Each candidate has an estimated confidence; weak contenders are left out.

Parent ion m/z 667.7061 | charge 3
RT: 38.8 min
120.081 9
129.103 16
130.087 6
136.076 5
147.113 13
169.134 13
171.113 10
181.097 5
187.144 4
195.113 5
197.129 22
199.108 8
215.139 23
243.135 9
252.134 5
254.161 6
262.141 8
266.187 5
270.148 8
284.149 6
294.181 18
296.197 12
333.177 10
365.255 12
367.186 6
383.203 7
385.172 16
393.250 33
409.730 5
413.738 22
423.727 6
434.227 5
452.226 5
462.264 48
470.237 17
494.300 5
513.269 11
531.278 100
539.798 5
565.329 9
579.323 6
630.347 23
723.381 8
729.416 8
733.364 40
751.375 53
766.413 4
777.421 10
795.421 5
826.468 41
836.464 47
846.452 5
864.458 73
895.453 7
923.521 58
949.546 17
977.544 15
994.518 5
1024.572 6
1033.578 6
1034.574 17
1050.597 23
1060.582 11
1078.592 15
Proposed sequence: RPESPPSILTPPVVPTADK - secure
Modifications: none
Molecular formula: C90H149N23O28
Precursor mass error: +1.1 ppm
Intensity explained: 89%
Peaks accounted for:
120.081 9 ?
129.103 16 y1-H2O
130.087 6 y1-NH3
136.076 5 ?
147.113 13 y1
169.134 13 internal PV-CO
171.113 10 internal TP-CO
181.097 5 internal TP-H2O
187.144 4 internal LT-CO
195.113 5 internal PP
197.129 22 internal PV
199.108 8 internal TP
215.139 23 internal LT
243.135 9 ?
252.134 5 internal PTA-H2O
254.161 6 b2
262.141 8 y2
266.187 5 ?
270.148 8 internal PTA
284.149 6 b5^2+
294.181 18 internal PPV
296.197 12 internal PVV
333.177 10 y3
365.255 12 ?
367.186 6 b7-H2O^2+
383.203 7 b3
385.172 16 internal PTAD
393.250 33 internal PPVV
409.730 5 ?
413.738 22 y8^2+
423.727 6 b8-H2O^2+
434.227 5 y4
452.226 5 b4-H2O
462.264 48 y9^2+
470.237 17 b4
494.300 5 internal PVVPT
513.269 11 y5-H2O
531.278 100 y5
539.798 5 b10^2+
565.329 9 ?
579.323 6 b11-H2O^2+
630.347 23 y6
723.381 8 a7
729.416 8 y7
733.364 40 b7-H2O
751.375 53 b7
766.413 4 ?
777.421 10 ?
795.421 5 ?
826.468 41 y8
836.464 47 a8
846.452 5 b8-H2O
864.458 73 b8
895.453 7 ?
923.521 58 y9
949.546 17 a9
977.544 15 b9
994.518 5 ?
1024.572 6 y10
1033.578 6 ?
1034.574 17 ?
1050.597 23 a10
1060.582 11 b10-H2O
1078.592 15 b10

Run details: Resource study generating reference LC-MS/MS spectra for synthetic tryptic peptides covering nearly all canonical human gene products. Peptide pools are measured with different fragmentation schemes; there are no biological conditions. Conditions of this sample: run type: standard. Ions fragmented via HCD. The sample consists of synthetic peptides.